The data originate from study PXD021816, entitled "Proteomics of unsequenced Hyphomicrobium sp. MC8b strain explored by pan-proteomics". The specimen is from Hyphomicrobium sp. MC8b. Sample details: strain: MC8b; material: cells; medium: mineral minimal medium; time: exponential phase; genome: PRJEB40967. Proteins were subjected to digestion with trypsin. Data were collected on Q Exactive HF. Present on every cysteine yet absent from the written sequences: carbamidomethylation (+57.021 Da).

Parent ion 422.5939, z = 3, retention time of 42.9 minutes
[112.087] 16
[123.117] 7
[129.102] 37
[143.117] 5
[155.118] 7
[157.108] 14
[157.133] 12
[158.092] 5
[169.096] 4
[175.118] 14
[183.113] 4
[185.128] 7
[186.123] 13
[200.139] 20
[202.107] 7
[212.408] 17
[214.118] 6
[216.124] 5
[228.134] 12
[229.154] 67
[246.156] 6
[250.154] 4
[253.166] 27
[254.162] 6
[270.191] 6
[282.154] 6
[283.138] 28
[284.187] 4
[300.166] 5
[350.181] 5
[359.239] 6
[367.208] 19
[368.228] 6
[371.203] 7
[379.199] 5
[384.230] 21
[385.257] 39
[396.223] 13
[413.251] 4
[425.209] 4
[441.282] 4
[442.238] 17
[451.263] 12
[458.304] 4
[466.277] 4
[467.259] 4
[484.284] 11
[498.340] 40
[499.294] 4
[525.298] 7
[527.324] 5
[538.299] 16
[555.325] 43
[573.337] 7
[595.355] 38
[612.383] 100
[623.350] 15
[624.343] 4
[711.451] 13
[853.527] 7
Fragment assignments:
mz,ion
229.154,y2
385.257,y3
498.340,y4
612.383,y5
711.451,y6
853.527,y8
300.166,b3
413.251,b4
484.284,b5
555.325,b6
368.228,y3-NH3
595.355,y5-NH3
282.154,b3-H2O
283.138,b3-NH3
396.223,b4-NH3
466.277,b5-H2O
467.259,b5-NH3
538.299,b6-NH3
157.133,internal-IA-CO
185.128,internal-IA
186.123,internal-GK
200.139,internal-NL-CO
214.118,internal-VN
228.134,internal-NL
254.162,internal-RP
270.191,internal-LR
112.087,R-NH3 immonium
Candidate sequences:
* NGKIAAVNLRPL 0.99
PTMs: none
Chemical formula: C56H100N18O15
Error: -1.3 ppm
Explained intensity: 63%
Backbone bonds with an ion: 8 of 11
Neutral mass: 1264.760 Da